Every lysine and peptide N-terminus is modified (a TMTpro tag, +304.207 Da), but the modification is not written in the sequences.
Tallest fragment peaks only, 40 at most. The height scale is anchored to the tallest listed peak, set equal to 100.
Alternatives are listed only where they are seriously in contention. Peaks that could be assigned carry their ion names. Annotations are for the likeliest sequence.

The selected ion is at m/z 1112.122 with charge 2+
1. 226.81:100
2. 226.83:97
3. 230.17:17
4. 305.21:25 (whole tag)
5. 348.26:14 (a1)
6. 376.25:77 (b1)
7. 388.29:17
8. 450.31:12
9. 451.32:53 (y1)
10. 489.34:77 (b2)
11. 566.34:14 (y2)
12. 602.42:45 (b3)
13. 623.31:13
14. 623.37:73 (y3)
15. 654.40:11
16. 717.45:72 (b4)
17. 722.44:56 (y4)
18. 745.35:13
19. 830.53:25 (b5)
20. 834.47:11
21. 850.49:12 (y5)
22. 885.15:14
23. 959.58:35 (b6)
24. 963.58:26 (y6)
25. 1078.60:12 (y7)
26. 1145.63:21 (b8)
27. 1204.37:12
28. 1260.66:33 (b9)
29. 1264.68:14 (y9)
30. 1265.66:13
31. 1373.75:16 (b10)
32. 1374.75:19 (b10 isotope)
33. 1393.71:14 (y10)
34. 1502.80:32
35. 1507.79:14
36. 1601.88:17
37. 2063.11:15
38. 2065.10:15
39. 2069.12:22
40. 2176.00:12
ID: ALIDLEGEDLQVGDK
Reliability: high
Mods: only the fixed ones
Formula: C85[13C]14H165N19[15N]4O33
Calculated mass: 2222.2291 Da
Matched intensity: 62%
Protein: Uncharacterized protein (Bd2533, Q6MK77)
Position in protein: 92-106
Taxon: Bdellovibrio bacteriovorus
Measured neutral mass: 2222.229 Da
Order not shown by the fragments: G7-E8

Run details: The sample is from Bdellovibrio bacteriovorus HD100. Protease: trypsin. Data acquired on Orbitrap Fusion Lumos.